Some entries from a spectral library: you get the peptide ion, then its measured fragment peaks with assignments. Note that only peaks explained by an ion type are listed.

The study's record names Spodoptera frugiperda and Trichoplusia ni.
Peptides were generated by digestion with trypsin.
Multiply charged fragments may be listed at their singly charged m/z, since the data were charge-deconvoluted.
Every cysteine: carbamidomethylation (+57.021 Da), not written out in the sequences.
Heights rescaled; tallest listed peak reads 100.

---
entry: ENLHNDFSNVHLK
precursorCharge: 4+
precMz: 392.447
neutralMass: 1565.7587
mz: [120.081, 110.072, 129.102, 147.113, 260.197, 130.086, 697.397, 397.255, 610.365, 496.324]
intensity: [100, 58, 37, 24, 22, 15, 13, 12, 9, 8]
assignment: ["imm F", "imm H", "y1-H2O", "y1", "y2", "y1-NH3", "y6", "y3", "y5", "y4"]
Confidence: 99%

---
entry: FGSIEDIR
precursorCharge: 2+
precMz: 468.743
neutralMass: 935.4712
mz: [120.081, 288.203, 789.410, 175.119, 205.097, 532.273, 173.129, 732.388, 177.102, 201.123, 403.230, 229.118, 183.113, 645.357, 274.120, 271.175, 771.396, 292.130, 158.092]
intensity: [100, 66, 27, 24, 16, 14, 13, 13, 11, 10, 8, 7, 6, 6, 6, 5, 5, 5, 5]
assignment: ["imm F", "y2", "y7", "y1", "b2", "y4", "internal SI-CO", "y6", "a2", "internal SI", "y3", "internal DI", "internal SI-H2O", "y5", "b3-H2O", "y2-NH3", "y7-H2O", "b3", "y1-NH3"]
Confidence: 99%